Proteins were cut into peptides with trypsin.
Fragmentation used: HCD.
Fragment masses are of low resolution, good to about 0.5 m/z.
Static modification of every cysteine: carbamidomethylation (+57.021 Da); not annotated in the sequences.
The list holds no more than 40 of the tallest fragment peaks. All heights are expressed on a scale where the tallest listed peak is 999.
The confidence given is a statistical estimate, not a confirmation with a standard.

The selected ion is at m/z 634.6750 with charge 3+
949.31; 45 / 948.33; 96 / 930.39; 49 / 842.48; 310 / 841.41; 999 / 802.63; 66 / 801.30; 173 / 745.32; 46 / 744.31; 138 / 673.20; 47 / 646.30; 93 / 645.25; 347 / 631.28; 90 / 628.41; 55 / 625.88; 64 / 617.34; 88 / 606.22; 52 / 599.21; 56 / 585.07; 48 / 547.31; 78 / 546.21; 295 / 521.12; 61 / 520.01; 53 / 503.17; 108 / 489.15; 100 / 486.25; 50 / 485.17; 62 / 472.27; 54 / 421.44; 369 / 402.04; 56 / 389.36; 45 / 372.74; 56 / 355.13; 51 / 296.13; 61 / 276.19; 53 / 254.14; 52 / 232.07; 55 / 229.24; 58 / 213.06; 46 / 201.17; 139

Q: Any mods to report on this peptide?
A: No, nothing to report.

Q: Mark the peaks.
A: 201.17 (b2) | 232.07 (y2) | 254.14 (b3-H2O) | 421.44 (y8²⁺) | 489.15 (y4) | 503.17 (a6) | 546.21 (y5) | 547.31 (y5 13C) | 645.25 (y6) | 646.30 (y6 13C) | 673.20 (b8) | 744.31 (y7 or b9) | 801.30 (b10) | 841.41 (y8) | 842.48 (y8 13C) | 930.39 (b11-H2O) | 948.33 (b11) | 949.31 (b11 13C)

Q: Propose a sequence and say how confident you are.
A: VTAGAMAAAGFIPVVGWAGR
Posterior probability: 0.99

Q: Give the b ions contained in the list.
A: b2, b8, b10 and b11.

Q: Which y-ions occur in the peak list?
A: y2, y4, y5, y6 and y8.

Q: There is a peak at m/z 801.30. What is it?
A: Ion: b10. m/z: 801.30. Corresponds to the first 10 residues (VTAGAMAAAG), charge 1+.